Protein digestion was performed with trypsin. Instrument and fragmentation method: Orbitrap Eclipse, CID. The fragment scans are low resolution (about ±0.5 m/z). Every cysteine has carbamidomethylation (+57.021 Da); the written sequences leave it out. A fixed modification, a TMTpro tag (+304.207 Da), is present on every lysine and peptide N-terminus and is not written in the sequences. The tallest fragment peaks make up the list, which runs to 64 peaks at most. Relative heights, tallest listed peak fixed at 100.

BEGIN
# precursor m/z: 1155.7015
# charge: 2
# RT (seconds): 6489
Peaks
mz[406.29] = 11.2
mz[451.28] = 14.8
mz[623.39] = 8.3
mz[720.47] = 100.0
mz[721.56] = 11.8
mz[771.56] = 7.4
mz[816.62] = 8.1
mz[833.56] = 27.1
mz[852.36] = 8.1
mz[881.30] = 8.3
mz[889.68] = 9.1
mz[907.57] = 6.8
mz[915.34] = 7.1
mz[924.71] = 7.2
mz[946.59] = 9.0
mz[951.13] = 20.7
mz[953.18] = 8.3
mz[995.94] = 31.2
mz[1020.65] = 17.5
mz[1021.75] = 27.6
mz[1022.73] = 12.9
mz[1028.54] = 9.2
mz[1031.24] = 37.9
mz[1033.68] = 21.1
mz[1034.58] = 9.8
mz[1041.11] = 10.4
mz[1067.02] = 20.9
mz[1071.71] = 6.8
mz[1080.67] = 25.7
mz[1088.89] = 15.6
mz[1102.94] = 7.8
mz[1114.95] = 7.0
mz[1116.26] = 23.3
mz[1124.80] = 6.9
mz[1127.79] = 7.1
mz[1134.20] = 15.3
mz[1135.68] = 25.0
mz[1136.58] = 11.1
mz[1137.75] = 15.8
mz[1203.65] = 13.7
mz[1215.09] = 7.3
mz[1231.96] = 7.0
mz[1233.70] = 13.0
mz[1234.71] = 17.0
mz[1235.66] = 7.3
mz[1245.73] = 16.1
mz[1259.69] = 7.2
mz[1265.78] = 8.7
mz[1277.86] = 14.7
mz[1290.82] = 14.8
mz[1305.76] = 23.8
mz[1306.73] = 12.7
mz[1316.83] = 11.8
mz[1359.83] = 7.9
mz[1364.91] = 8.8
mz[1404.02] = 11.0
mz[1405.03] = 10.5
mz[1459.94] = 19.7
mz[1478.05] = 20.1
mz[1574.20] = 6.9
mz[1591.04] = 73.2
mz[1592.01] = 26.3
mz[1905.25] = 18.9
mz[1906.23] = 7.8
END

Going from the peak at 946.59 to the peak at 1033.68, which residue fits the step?
For a gap of 87.09, the match is serine (S), with residue mass 87.03.

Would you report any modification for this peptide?
No.

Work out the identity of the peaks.
451.28: y1 +K; 623.39: y3 +AT; 720.47: y4 +P; 833.56: y5 +L; 946.59: y6 +L; 1033.68: y7 +S; 1233.70: y9 +SL; 1290.82: y10 +G; 1404.02: y11 +L; 1905.25: y16; 953.18: y16++; 406.29: b1 +T; 907.57: b6; 1020.65: b7 +L; 1277.86: b10 +GSL; 1364.91: b11 +S; 1591.04: b13 +LL; 816.62: y5-NH3; 889.68: b6-H2O; 1259.69: b10-H2O; 1459.94: b12-H2O; 721.56: y4 M+1; 1034.58: y7 M+1; 1405.03: y11 M+1; 1592.01: b13 M+1; 1906.23: y16 M+1

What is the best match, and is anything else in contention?
TPIGSFLGSLSLLPATK (very high, 99%)

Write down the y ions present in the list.
y1, y3, y4, y5, y6, y7, y9, y10, y11 and y16.

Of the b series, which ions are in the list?
b1, b6, b7, b10, b11 and b13.